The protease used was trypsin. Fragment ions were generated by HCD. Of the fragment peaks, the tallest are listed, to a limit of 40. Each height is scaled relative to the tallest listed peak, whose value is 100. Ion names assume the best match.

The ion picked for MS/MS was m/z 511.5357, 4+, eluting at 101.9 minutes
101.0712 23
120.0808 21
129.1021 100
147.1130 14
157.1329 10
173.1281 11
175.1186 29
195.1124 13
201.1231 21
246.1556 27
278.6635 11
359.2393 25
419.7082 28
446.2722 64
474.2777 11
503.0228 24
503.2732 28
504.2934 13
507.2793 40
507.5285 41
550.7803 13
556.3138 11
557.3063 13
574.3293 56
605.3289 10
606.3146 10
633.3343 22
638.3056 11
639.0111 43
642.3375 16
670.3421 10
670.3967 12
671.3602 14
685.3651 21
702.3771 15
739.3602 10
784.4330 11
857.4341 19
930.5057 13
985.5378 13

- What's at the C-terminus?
  Residue: arginine (R).

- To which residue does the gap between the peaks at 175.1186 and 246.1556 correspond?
  The match is alanine (A): gap 71.0370, residue mass 71.0371.

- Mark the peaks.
  101.0712: imm. Q | 173.1281: internal-SI-CO | 175.1186: y1 | 201.1231: internal-SI | 246.1556: y2 | 278.6635: y5-H2O²⁺ | 359.2393: y3 | 446.2722: y4 | 507.2793: parent-NH3⁴⁺ | 507.5285: parent-NH3⁴⁺ M+1 | 556.3138: y5-H2O | 574.3293: y5 | 605.3289: y15³⁺ | 606.3146: b10-NH3²⁺ | 639.0111: y16³⁺ | 685.3651: y6-NH3 | 930.5057: y8 | 985.5378: b8

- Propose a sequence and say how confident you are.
  KTERDELLKDLQQSIAR, 99%

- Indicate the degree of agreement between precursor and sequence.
  Error in ppm: +0.8 (calculated m/z 511.5353).